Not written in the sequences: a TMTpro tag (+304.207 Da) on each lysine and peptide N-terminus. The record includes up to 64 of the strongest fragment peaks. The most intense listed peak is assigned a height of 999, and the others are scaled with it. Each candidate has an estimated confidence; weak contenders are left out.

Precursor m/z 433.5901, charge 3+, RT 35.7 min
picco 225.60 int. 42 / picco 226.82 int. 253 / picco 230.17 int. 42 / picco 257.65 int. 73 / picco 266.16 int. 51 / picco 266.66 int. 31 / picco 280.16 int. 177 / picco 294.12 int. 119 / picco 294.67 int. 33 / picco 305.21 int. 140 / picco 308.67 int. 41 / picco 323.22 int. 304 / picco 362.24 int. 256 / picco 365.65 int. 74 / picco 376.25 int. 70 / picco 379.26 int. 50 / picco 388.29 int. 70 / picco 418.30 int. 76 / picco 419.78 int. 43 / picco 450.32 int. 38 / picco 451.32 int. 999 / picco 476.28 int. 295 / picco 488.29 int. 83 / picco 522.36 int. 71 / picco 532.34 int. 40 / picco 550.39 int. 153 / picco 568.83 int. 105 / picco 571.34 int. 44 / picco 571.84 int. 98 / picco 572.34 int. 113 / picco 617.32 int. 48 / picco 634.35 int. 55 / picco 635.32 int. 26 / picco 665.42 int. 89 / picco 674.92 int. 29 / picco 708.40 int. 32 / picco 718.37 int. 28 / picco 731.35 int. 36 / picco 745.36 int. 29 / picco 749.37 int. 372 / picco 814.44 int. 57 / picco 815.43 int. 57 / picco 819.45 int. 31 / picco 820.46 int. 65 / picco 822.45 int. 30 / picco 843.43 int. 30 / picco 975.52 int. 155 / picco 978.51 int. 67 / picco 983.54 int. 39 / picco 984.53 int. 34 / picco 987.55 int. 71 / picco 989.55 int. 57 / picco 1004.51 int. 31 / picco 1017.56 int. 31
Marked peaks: 451.32 (y1); 550.39 (y2); 665.42 (y3); 362.24 (b1); 476.28 (b2); 634.35 (b4); 749.37 (b5); 617.32 (b4-NH3); 305.21 (intact tag)
Assignment: GNTGDVK
Chance of being right: 0.95
Competing matches: none in contention
PTMs: only the fixed ones
Molecular formula: C43[13C]14H97N11[15N]4O18
Error: -0.2 ppm
Explained intensity: 44%
Backbone bonds with an ion: 5 of 6
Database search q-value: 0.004
Observed mass: 1297.748 Da

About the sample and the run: The protease used was trypsin. Spectrometer: Orbitrap Fusion Lumos.